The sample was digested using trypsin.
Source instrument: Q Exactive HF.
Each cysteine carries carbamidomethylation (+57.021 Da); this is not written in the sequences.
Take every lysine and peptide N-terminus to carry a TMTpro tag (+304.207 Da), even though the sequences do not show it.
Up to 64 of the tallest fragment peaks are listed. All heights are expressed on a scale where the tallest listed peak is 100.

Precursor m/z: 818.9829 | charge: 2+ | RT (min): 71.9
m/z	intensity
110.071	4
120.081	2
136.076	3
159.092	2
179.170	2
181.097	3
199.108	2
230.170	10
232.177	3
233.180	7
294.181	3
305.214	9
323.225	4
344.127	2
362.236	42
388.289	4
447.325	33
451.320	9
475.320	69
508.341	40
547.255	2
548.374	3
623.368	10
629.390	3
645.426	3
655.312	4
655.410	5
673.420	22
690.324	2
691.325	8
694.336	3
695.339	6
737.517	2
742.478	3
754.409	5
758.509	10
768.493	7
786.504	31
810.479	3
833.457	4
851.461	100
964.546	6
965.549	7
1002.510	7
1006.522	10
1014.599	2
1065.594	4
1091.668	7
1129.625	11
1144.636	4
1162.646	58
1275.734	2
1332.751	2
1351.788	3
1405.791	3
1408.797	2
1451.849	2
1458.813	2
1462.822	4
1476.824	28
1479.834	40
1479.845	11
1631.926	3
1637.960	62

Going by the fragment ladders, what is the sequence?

The 2+ precursor ion, m/z 818.9829, has neutral mass 1635.951 Da.

The y series is read from the C-terminus and starts from water plus a proton (19.018):
y1 451.320: +432.302 = K(+304.21)
y2 508.341: +57.021 = G
y3 623.368: +115.027 = a mass that would fit D
y4 754.409: +131.041 = M
y5 851.461: +97.052 = P
y6 964.546: +113.085 = L/I
y7 1065.594: +101.048 = T
y8 1162.646: +97.052 = P
y9 1275.734: +113.088 = L/I
Subtracting the last y ion from MH+: 361.22 = G with the terminal +304.21

The b series is read from the N-terminus and starts from a proton (1.007):
b1 362.236: +361.229 = G with the terminal +304.21
b2 475.320: +113.084 = L/I
b4 673.420: +198.100 = a gap (could be P + T, in either order)
b5 786.504: +113.084 = L/I
b7 1014.599: +228.095 = a gap (could be D + L/I, or E + V, or M + P, or N + N, in either order)
b8 1129.625: +115.026 = a mass that would fit D
From the last b ion to the whole peptide (MH+, less water): 489.32 = a gap (could be G + K(+304.21), in either order)

Result: GLPTLPM<115.026>GK, incomplete where a mass is shown. Mass does not tell L from I, so L stands for either.

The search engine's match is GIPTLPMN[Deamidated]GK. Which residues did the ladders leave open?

The gap of 115.026 is N[Deamidated], calculated 115.027.
Whole peptide: calculated 1635.952 Da, measured 1635.951.

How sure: 0.99
Fragment assignments:
451.320: y1 +K
508.341: y2 +G
623.368: y3 +N[Deamidated]
754.409: y4 +M
851.461: y5 +P
964.546: y6 +L
1065.594: y7 +T
1162.646: y8 +P
1275.734: y9 +I
362.236: b1 +G
475.320: b2 +I
673.420: b4 +PT
786.504: b5 +L
1014.599: b7 +PM
1129.625: b8 +N[Deamidated]
1144.636: y8-H2O
655.410: b4-H2O
768.493: b5-H2O
447.325: a2
645.426: a4
758.509: a5
181.097: int(PT-H2O)
199.108: int(PT)
344.127: int(PMN[Deamidated])
655.312: int(PTLPMN[Deamidated])
305.214: tag ion
965.549: y6 iso1